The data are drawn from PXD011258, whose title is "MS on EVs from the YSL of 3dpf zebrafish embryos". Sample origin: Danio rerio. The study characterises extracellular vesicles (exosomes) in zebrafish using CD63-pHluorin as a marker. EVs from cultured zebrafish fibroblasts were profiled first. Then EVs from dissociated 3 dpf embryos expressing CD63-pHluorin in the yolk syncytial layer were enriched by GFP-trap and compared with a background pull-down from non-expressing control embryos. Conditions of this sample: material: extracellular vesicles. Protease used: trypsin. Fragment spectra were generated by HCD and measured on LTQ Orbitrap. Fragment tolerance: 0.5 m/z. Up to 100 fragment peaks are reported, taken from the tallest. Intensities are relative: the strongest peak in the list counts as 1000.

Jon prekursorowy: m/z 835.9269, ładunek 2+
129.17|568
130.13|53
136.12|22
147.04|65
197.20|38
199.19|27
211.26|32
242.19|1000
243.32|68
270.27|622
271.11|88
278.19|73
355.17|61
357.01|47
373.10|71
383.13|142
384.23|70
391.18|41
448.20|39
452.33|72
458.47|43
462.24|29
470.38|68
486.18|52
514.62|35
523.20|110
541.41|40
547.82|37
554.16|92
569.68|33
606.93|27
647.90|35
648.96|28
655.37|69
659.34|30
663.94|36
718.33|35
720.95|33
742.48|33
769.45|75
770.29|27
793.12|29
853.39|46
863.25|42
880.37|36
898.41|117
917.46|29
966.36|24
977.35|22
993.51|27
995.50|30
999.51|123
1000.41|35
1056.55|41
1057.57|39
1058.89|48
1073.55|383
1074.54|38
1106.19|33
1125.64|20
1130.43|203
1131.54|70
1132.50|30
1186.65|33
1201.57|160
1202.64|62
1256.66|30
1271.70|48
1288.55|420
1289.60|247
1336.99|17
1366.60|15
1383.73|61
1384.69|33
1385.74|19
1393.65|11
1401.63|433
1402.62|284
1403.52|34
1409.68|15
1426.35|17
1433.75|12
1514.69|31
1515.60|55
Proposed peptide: (cam)-VLLSAMTENTYLMK
Confidence in the match: 80%
Other possibilities: -
Observed mass: 1669.839 Da
Fragment ions:
129.17 → a1
136.12 → imm Y
147.04 → y1
242.19 → a2
270.27 → b2
278.19 → y2
383.13 → b3
391.18 → y3
452.33 → b4-18
470.38 → b4
523.20 → b5-18
541.41 → b5
554.16 → y4
655.37 → y5
769.45 → y6
770.29 → y6 M+1
880.37 → y7-18
898.41 → y7
999.51 → y8
1000.41 → y8 M+1
1130.43 → y9
1131.54 → y9 M+1
1201.57 → y10
1202.64 → y10 M+1
1288.55 → y11
1289.60 → y11 M+1
1383.73 → y12-18
1393.65 → b12
1401.63 → y12
1402.62 → y12 M+1
1514.69 → y13